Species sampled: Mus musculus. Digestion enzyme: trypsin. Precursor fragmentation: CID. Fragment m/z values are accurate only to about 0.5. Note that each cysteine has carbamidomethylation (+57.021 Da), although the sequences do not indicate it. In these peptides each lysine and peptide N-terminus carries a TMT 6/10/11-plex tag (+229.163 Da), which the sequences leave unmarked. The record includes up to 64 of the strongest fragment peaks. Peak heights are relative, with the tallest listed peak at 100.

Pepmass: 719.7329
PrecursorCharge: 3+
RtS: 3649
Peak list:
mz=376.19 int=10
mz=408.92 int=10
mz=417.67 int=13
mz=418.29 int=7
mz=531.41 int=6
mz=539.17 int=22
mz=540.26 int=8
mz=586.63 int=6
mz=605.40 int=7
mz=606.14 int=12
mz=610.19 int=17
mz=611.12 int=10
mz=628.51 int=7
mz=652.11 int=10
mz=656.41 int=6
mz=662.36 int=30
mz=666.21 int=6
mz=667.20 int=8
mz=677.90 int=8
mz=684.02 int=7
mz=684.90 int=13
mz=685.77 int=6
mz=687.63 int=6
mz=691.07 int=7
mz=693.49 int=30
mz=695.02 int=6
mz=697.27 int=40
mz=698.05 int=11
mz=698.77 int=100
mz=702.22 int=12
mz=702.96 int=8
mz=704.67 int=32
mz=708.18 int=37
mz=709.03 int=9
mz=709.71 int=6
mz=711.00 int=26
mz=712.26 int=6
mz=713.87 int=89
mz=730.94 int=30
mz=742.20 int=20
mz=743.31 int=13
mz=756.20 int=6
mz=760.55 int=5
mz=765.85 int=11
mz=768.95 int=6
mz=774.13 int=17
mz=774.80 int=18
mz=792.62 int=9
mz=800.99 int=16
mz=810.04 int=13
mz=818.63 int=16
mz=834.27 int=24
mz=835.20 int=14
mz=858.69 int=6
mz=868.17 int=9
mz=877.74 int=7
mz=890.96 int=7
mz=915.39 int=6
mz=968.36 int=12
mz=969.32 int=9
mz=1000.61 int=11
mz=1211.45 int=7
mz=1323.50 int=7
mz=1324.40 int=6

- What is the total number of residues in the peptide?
  Residue count: 14.

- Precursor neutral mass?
  Neutral mass = 3 × (m/z − 1.00728) = 2156.177 Da.

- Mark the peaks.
  y1 376.19, y2 539.17, y3 610.19, y4 697.27, y5 834.27, y5^2+ 417.67, y7^2+ 531.41, y10^2+ 708.18, b4 742.20, b6 968.36, b8^2+ 606.14, b9 1323.50, b9^2+ 662.36, b10^2+ 730.94, b11^2+ 774.80, b12^2+ 810.04, y11-H2O^2+ 756.20, b12-H2O^2+ 800.99, precursor-H2O^3+ 713.87, y2 M+1 540.26, y5 M+1 835.20, b6 M+1 969.32, b9 M+1 1324.40

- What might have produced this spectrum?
  - VLWNPEQNLHSAYK | confident, 99%